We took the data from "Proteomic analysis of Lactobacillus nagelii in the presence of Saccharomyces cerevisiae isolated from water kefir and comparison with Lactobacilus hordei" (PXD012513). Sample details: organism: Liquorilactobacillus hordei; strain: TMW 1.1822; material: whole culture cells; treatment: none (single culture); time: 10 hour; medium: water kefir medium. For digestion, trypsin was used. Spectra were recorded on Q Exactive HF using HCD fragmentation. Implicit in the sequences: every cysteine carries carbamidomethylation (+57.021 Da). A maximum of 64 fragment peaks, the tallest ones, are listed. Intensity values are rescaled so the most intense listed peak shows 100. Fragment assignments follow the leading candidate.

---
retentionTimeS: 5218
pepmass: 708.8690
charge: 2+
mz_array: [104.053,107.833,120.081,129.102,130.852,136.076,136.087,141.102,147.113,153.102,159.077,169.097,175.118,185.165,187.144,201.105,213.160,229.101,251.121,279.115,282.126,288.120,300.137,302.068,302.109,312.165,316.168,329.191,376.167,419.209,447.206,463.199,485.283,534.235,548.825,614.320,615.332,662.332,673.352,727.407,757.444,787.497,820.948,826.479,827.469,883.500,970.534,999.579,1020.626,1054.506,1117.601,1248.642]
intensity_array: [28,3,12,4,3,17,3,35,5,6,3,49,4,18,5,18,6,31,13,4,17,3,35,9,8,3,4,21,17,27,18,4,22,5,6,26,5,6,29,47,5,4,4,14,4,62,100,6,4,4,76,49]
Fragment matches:
  175.118 y_1
  329.191 y_3
  485.283 y_5
  614.320 y_6
  727.407 y_7
  826.479 y_8
  883.500 y_9
  970.534 y_10
  1117.601 y_11
  1248.642 y_12
  673.352 y_13²⁺
  169.097 b_2
  300.137 b_3
  447.206 b_4
  534.235 b_5
  312.165 y_3-NH3
  282.126 b_3-H2O
  141.102 a_2
  419.209 a_4
  185.165 int VI-CO
  201.105 int PM-CO
  213.160 int VI
  229.101 int PM
  251.121 int MF-CO
  279.115 int MF
  376.167 int PMF
  463.199 int PMFS
  104.053 imm M
  120.081 imm F
Leading candidate: APMFSGVIEGVGPR
Match probability: 99%
Mods: none
Formula: C63H101N17O18S
Order taken from the database: G10-V11, G12-P13